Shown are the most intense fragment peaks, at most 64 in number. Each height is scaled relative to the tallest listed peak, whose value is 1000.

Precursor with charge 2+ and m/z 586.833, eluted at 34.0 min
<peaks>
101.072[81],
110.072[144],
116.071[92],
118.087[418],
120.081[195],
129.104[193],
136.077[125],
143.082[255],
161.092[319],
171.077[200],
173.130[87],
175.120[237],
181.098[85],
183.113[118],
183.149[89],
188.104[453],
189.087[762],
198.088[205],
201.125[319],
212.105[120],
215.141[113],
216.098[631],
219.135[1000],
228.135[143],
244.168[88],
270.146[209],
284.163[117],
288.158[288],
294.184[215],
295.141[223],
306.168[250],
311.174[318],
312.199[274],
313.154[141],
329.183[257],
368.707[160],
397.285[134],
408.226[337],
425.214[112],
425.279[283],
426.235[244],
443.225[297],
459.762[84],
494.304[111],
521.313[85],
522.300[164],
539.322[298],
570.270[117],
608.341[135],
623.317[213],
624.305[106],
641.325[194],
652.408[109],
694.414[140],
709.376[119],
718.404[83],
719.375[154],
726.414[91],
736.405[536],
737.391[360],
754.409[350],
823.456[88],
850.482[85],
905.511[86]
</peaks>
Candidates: {"NTINPTLISTV": 0.99}
Modified residues: none
Matched intensity: 61%
Bond coverage: 8 of 10
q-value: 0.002
Protein match: Formate--tetrahydrofolate ligase (fhs, A0A1M6DXT7)
Termini: one end was not made by the enzyme
Residues whose order the peaks leave open: N1-T2, P5-T6
Ions assigned: 118.087 -> y1, 219.135 -> y2, 306.168 -> y3, 216.098 -> b2, 329.183 -> b3, 443.225 -> b4, 641.325 -> b6, 754.409 -> b7, 201.125 -> y2-H2O, 288.158 -> y3-H2O, 198.088 -> b2-H2O, 311.174 -> b3-H2O, 425.214 -> b4-H2O, 623.317 -> b6-H2O, 624.305 -> b6-NH3, 736.405 -> b7-H2O, 737.391 -> b7-NH3, 188.104 -> a2, 726.414 -> a7, 161.092 -> ST-CO internal, 171.077 -> ST-H2O internal, 189.087 -> ST internal, 212.105 -> NP internal, 215.141 -> TI internal, 228.135 -> IN internal, 425.279 -> PTLI internal, 426.235 -> TINP internal

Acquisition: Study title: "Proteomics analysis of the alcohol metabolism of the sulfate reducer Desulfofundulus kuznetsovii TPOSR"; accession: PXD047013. The sample derives from Desulfofundulus sp. TPOSR. Recorded for this sample: strain: TPOSR (DSM 110707); genome: GCF_011393055.1; material: cells; treatment: lactate (20 mM) as electron donor; time: mid-exponential phase. Digestion was done with trypsin. MS/MS on Orbitrap Exploris 480, fragmentation by HCD.